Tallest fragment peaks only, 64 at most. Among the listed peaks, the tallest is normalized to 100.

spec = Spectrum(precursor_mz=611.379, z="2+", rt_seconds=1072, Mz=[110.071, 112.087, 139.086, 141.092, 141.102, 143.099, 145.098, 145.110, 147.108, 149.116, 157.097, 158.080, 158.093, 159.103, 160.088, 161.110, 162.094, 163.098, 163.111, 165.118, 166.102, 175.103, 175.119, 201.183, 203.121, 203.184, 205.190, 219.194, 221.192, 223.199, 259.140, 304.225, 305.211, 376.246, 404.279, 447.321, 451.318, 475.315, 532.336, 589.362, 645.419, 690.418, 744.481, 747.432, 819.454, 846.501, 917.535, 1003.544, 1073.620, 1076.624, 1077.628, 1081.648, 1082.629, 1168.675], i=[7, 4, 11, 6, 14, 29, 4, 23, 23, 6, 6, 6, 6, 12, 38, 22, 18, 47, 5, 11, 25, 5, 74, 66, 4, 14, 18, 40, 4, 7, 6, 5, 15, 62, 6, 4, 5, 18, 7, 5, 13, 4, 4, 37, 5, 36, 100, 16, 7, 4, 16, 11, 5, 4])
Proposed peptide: (itraq8)-AVGIVTTTR [0.99]
PTMs: an iTRAQ 8-plex tag on the N-terminus | Monoisotopic mass: 1220.7395 Da | Explained intensity: 31% | Bonds covered: 6 of 8 | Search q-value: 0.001 | Neutral mass: 1220.743 Da
Peak identities: 175.12: y1+, 376.25: b1+, 747.43: y7+, 846.50: y8+, 475.32: b2+, 305.21: cleaved tag, 645.42: b4+, 532.34: b3+, 259.14: y2-NH3+, 158.09: y1-NH3+, 112.09: imm(R-NH3), 447.32: a2+, 690.42: y6+, 744.48: b5+

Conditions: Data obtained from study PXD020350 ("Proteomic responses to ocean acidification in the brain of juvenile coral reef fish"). Source species: Acanthochromis polyacanthus. Sample conditions: material: whole brain; time: juvenile, 5 weeks old; extract: protein, tryptic peptides, SCX fractionated; mixed channels: control and elevated CO2 (short-term, long-term, inter-generational) for sensitive and tolerant parental phenotypes. The protease here was trypsin. Acquisition was done on Q Exactive HF.